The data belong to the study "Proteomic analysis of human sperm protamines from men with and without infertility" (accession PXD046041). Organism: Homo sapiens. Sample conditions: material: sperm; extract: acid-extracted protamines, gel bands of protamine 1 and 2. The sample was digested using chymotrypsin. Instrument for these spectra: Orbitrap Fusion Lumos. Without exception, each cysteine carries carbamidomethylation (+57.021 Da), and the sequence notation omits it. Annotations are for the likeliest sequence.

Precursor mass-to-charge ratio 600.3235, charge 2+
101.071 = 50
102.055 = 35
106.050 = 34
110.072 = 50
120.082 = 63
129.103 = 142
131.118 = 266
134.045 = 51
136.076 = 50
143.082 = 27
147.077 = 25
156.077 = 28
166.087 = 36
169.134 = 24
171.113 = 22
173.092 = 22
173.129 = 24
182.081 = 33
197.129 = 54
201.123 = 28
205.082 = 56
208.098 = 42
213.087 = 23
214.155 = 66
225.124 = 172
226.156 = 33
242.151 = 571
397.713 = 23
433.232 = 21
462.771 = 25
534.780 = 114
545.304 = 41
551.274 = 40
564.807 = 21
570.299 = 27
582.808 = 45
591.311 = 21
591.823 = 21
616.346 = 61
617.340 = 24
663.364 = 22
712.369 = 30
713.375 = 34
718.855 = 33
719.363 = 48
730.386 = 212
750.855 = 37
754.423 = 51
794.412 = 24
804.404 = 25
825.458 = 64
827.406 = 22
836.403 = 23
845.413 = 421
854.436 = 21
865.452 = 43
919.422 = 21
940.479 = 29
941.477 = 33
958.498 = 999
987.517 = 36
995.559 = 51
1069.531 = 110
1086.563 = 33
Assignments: 134.045: y1 | 205.082: y2 | 545.304: y5 | 616.346: y6 | 730.386: y7 | 845.413: y8 | 958.498: y9 | 1086.563: y10 | 242.151: b2 | 462.771: b8^2+ | 995.559: b9 | 712.369: y7-H2O | 827.406: y8-H2O | 940.479: y9-H2O | 941.477: y9-NH3 | 1069.531: y10-NH3 | 534.780: y10-H2O^2+ | 225.124: b2-NH3 | 794.412: b7-NH3 | 397.713: b7-NH3^2+ | 214.155: a2 | 143.082: internal AA | 101.071: immonium Q
Sequence: LQIDNARLAAD
How sure: 99%
Alternatives: none in contention
Theoretical neutral mass: 1198.6306 Da
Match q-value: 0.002
Precursor neutral mass: 1198.632 Da
Order taken from the database: R7-L8